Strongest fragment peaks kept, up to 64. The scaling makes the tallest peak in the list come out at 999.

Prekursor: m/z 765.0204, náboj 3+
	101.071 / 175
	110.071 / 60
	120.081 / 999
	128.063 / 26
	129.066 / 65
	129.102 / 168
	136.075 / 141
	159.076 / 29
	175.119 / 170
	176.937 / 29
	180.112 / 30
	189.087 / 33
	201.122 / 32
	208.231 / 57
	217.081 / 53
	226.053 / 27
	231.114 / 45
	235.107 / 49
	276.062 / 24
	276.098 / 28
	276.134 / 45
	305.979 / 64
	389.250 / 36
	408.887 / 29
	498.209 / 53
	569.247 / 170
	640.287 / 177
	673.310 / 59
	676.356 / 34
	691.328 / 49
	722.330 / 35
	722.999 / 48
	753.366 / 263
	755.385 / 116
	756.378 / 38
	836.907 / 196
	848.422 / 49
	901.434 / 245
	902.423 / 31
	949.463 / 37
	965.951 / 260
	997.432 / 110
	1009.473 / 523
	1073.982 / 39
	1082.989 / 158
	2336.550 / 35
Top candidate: GAFSEEYKRLDEDLAAYC[Carbamidomethyl]R
Assignment confidence: 99%
Modified residues: carbamidomethylation on C18
Elemental formula: C99H149N27O34S
Precursor error: -3.8 ppm
Explained intensity: 81%
Bonds covered: 13 of 18
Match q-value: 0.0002
Protein: 2',3'-cyclic-nucleotide 3'-phosphodiesterase (CNP, P09543)
Taxon: Homo sapiens
Observed mass: 2292.039 Da
Residues the ladder does not order: G1-A2, R9-D11, E12-D13, Y17-C18
Marked peaks: y1 at 175.119, y3 at 498.209, y4 at 569.247, y5 at 640.287, y6 at 753.366, y8 at 997.432, y11^2 at 691.328, y12^2 at 755.385, y13^2 at 836.907, y14^2 at 901.434, y15^2 at 965.951, y16^2 at 1009.473, y16^3 at 673.310, y17^2 at 1082.989, y17^3 at 722.330, b2 at 129.066, b3 at 276.134, y17-H2O^2 at 1073.982, a2 at 101.071, int. SE-CO at 189.087, int. SE at 217.081, int. FS at 235.107, imm. F at 120.081, imm. Y at 136.075

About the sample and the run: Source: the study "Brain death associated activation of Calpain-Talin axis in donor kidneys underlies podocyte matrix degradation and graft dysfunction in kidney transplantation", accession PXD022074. The sample material stems from Homo sapiens. Conditions of this sample: run type: fraction series; material: kidney cortex biopsy, pooled; fraction: gel slice 15. Protein cleavage by trypsin. Data acquired on Q Exactive HF.